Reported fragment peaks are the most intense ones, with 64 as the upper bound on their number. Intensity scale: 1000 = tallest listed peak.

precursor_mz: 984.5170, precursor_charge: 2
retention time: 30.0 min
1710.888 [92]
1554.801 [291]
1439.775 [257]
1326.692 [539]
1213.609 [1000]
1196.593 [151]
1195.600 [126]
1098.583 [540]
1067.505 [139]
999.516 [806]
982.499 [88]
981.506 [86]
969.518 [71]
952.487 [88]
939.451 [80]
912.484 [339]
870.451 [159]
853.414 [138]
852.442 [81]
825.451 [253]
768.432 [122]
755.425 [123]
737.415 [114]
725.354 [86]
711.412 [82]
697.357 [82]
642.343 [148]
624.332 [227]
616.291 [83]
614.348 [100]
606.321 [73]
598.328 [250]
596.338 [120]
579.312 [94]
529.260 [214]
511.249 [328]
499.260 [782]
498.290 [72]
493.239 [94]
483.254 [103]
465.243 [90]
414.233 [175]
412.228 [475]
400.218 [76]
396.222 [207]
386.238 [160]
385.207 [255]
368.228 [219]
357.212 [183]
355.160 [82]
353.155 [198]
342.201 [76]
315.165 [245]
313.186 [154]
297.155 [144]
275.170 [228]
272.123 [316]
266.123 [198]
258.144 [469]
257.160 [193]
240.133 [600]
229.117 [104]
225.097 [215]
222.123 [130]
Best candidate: EKGVDLIDVSSGGLVSHQK, probability 99%
Modifications: none
Chemical formula: C84H142N24O30
Calculated mass: 1967.0324 Da
Precursor error: -6.6 ppm
Matched intensity: 87%
From protein: NADH:flavin oxidoreductase/NADH oxidase (Fjoh_1165, A5FKS1)
Protein positions: 256-274
Precursor neutral mass: 1967.019 Da
Order taken from the database: E1-K2, Q18-K19
Ions assigned: internal SH at 225.097, internal DL at 229.117, b2-H2O at 240.133, y2-H2O at 257.160, b2 at 258.144, internal HQ at 266.123, internal GVD at 272.123, y2 at 275.170, b3-H2O at 297.155, b3 at 315.165, internal DLI at 342.201, internal SHQ at 353.155, internal GLVS at 357.212, internal GVDL at 385.207, a4 at 386.238, b4-H2O at 396.222, internal KGVD at 400.218, y3 at 412.228, b4 at 414.233, y4 at 499.260, b5-H2O at 511.249, b5 at 529.260, y5 at 598.328, a6 at 614.348, b6-H2O at 624.332, b6 at 642.343, y6 at 711.412, b7-H2O at 737.415, b7 at 755.425, y7 at 768.432, y8 at 825.451, b8-H2O at 852.442, b8 at 870.451, y9 at 912.484, b9-NH3 at 952.487, b9 at 969.518, y10-H2O at 981.506, y10-NH3 at 982.499, y10 at 999.516, y11 at 1098.583, y12-H2O at 1195.600, y12-NH3 at 1196.593, y12 at 1213.609, y13 at 1326.692, y14 at 1439.775, y15 at 1554.801, y17 at 1710.888

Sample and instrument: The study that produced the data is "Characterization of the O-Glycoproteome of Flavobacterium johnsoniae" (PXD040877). Species of origin: Flavobacterium johnsoniae UW101. The sample: strain: UW101; material: soluble fraction; extract: SDS-PAGE gel bands, trypsin digest. Proteolysis: trypsin. Data acquired on Orbitrap Fusion Lumos.